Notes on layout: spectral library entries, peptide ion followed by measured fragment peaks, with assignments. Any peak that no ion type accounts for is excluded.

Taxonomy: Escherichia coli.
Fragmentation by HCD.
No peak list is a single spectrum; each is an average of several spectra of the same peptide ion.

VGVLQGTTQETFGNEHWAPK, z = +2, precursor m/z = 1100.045
157.0970	14	b2
185.1645	6	int VL-CO
213.1593	6	int VL
226.1547	15	y2-H2O
230.1132	7	int TQ
242.1496	34	int LQ
244.1653	88	y2
256.1652	100	b3
270.1808	17	int GVL
299.1707	6	int LQG
315.2022	52	y3
324.1448	6	int HW
341.2541	28	a4
369.2492	27	b4
469.3131	9	a5
480.2814	7	b5-NH3
497.3096	19	b5
501.2816	27	y4
554.3293	6	b6
637.3669	9	b7-H2O
638.3427	27	y5
738.4137	8	b8-H2O
767.3840	10	y6
881.4214	11	y7
906.9177	7	y16-H2O(2+)
907.4133	14	y16-NH3(2+)
938.4469	33	y8
972.4649	13	y17(2+)
1013.5196	7	b10
1085.5149	23	y9
1091.0382	10	parent-H2O(2+)
1091.5370	18	parent-NH3(2+)
1186.5629	33	y10
1315.6046	29	y11
1426.6416	13	y12-NH3
1443.6602	21	y12
1544.7115	33	y13
1645.7607	18	y14
1684.7706	10	y15-H2O
1685.7653	14	y15-NH3
1698.8068	8	b16
1702.7825	63	y15
1813.8177	18	y16-NH3
1830.8394	15	y16
1884.8904	11	b17
1955.9326	15	b18
Est. probability: 0.99

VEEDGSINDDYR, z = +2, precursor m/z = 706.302
102.0552	17	E immonium
112.0871	2	R-NH3 immonium
136.0756	5	Y immonium
158.0925	3	y1-NH3
175.1190	20	y1
201.1234	100	a2
217.0820	2	int ED-CO
227.0663	6	int ED-H2O
229.1183	78	b2
231.0975	6	int EE-CO
241.0819	12	int EE-H2O
242.0771	3	int DGS-H2O
245.0768	3	int ED
259.0923	9	int EE
260.0877	3	int DGS
284.0877	2	int EDG-H2O
302.0982	2	int EDG
321.1556	4	y2-NH3
338.1821	85	y2
345.1042	3	int NDD
356.1086	8	int EED-H2O
358.1608	6	b3
374.1195	3	int EED
389.1304	2	int EDGS
453.2091	19	y3
473.1877	3	b4
568.2360	12	y4
665.2519	7	y5-NH3
682.2789	49	y5
795.3626	27	y6
882.3949	17	y7
921.4080	3	y8-H2O
922.3954	3	y8-NH3
939.4165	53	y8
1036.4332	3	y9-H2O
1037.4232	3	y9-NH3
1054.4432	40	y9
1165.4749	13	y10-H2O
1183.4860	49	y10
1294.5182	5	y11-H2O
1312.5280	9	y11
Est. probability: 0.99

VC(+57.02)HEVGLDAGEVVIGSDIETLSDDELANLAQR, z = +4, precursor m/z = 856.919
245.0765	8	int DE
258.1088	9	int AGE
303.1771	32	y2
374.2150	54	y3
487.2995	24	y4
519.7369	12	b10(2+)
526.2072	14	b4
575.2541	11	b11-H2O(2+)
584.2555	66	b11(2+)
601.3438	65	y5
625.2773	26	b5
633.7931	42	b12(2+)
655.3522	16	y6-NH3
672.3804	90	y6
683.3266	19	b13(2+)
785.4695	38	y7
795.3813	23	b7
910.4077	24	b8
914.5037	24	y8
981.4449	25	b9
1029.5311	31	y9
1038.4685	21	b10
1144.5590	42	y10
1167.5087	84	b11
1213.5784	12	y11-H2O
1214.5706	14	y11-NH3
1231.5922	100	y11
1266.5786	46	b12
1344.6721	27	y12
1365.6440	31	b13
1445.7273	33	y13
1574.7573	21	y14
Est. probability: 0.99

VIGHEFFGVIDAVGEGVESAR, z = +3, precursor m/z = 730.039
102.0553	9	E immonium
110.0716	23	H immonium
120.0811	26	F immonium
158.0927	6	y1-NH3
159.0767	8	int SA
175.1193	26	y1
185.1651	9	a2
213.1599	5	b2
228.1345	5	int AVG
244.0934	7	int GEG
246.1563	4	y2
300.1556	11	int IDA
324.1303	6	int GHE
333.1887	14	y3
379.2453	4	a4
407.2395	4	b4
437.2158	4	int IGHE
444.2217	5	b8(2+)
462.2318	13	y4
536.2818	10	b5
561.3006	7	y5
618.3222	38	y6
683.3523	9	b6
747.3639	17	y7
786.3745	4	y8-H2O
787.3636	5	y8-NH3
804.3853	100	y8
830.4231	11	b7
903.4536	23	y9
958.5168	7	a9
974.4928	12	y10
986.5112	41	b9
1089.5170	19	y11
1214.6218	7	b11
1285.6605	9	b12
Est. probability: 0.99